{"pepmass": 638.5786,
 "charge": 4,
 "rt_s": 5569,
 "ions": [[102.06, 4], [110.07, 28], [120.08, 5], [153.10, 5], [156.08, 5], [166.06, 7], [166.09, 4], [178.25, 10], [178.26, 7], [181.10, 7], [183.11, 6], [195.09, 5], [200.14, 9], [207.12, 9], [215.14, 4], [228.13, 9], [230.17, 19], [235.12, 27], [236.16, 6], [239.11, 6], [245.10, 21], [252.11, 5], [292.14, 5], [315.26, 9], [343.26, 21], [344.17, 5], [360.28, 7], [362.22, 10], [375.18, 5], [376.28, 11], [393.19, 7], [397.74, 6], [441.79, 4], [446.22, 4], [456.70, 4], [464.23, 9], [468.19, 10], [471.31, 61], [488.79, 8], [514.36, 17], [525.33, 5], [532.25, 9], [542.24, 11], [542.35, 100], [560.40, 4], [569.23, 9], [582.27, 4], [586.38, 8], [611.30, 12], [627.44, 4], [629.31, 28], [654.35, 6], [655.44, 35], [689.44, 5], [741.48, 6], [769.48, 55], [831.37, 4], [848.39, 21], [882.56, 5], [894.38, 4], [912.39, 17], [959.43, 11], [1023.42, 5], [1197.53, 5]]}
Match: (+229.16)-IQALNLEPM(+15.99)VTHNTDPHGTAF
P(correct): 0.90
Alternatives: (+229.16)-IQALNLEP(+15.99)MVTHNTDPHGTAF, probability 0.10
These differ only in where the modification sits.
Modifications: a TMT 6/10/11-plex tag on the N-terminus and oxidation on M9
Theoretical neutral mass: 2550.2740 Da
Bonds covered: 11 of 20
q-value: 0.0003
From protein: Riboflavin biosynthesis protein RibBA (ribBA, B8FXB5)
Protein's organism: Desulfitobacterium hafniense
Observed mass: 2550.285 Da
Termini: one end was not made by the enzyme
Annotated peaks for the first candidate: b3 = 542.35; b2 = 471.31; b5 = 769.48; b4 = 655.44; y6 = 629.31; imm. H = 110.07; PH internal = 235.12; PM(+15.99) internal = 245.10; b1 = 343.26; tag ion = 230.17; a3 = 514.36; y6-H2O = 611.30; y9 = 959.43; HNTD internal = 468.19; PH-CO internal = 207.12; LN-CO internal = 200.14; y5 = 532.25; PHGTA internal = 464.23; LN internal = 228.13; a1 = 315.26; PHGT internal = 393.19; TH internal = 239.11; a5 = 741.48; imm. F = 120.08; HG internal = 195.09; PHG internal = 292.14; y11 = 1197.53; b3-NH3 = 525.33; PM(+15.99)V internal = 344.17; HN internal = 252.11; b6 = 882.56; PM(+15.99)VTH internal = 582.27; y1 = 166.09; imm. E = 102.06; a4 = 627.44

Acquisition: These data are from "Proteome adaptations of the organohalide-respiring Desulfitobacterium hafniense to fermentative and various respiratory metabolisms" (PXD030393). Source organism: Desulfitobacterium hafniense DCB-2. Recorded for this sample: strain: DCB-2; material: cells; extract: OFF-Gel peptide fraction; fraction: 04. Digestion of the proteins employed trypsin. Peptides were fragmented with HCD and the spectra were recorded on Orbitrap Fusion Lumos.